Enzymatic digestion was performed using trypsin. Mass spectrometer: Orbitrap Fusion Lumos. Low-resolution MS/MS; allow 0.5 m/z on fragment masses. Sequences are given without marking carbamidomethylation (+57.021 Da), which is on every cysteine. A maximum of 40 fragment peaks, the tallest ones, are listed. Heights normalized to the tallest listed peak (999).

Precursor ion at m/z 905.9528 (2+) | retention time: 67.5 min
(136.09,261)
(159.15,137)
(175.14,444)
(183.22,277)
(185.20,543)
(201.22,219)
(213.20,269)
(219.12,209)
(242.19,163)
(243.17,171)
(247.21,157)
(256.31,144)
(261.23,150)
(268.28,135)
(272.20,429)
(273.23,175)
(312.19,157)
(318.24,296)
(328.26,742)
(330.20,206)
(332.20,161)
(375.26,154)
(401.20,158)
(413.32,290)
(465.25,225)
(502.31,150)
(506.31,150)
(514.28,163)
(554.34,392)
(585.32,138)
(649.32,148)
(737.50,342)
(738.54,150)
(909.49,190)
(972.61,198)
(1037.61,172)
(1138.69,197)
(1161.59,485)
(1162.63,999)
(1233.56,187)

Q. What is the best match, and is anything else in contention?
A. {"LVDITMTQNQITYDR": "99%"}

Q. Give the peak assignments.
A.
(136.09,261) imm. Y
(159.15,137) unassigned
(175.14,444) y1
(183.22,277) unassigned
(185.20,543) a2
(201.22,219) unassigned
(213.20,269) b2
(219.12,209) unassigned
(242.19,163) unassigned
(243.17,171) unassigned
(247.21,157) unassigned
(256.31,144) unassigned
(261.23,150) unassigned
(268.28,135) unassigned
(272.20,429) y2-18
(273.23,175) unassigned
(312.19,157) unassigned
(318.24,296) unassigned
(328.26,742) b3
(330.20,206) unassigned
(332.20,161) unassigned
(375.26,154) unassigned
(401.20,158) unassigned
(413.32,290) a4
(465.25,225) unassigned
(502.31,150) unassigned
(506.31,150) unassigned
(514.28,163) unassigned
(554.34,392) y4
(585.32,138) unassigned
(649.32,148) y5-18
(737.50,342) unassigned
(738.54,150) unassigned
(909.49,190) y7
(972.61,198) unassigned
(1037.61,172) y8
(1138.69,197) y9
(1161.59,485) unassigned
(1162.63,999) unassigned
(1233.56,187) unassigned

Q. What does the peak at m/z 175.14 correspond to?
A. m/z: 175.14 | Ion: y1 | Description: the last residue (R), charge 1+

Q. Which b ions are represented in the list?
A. b2 and b3.

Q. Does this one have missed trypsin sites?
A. No, none.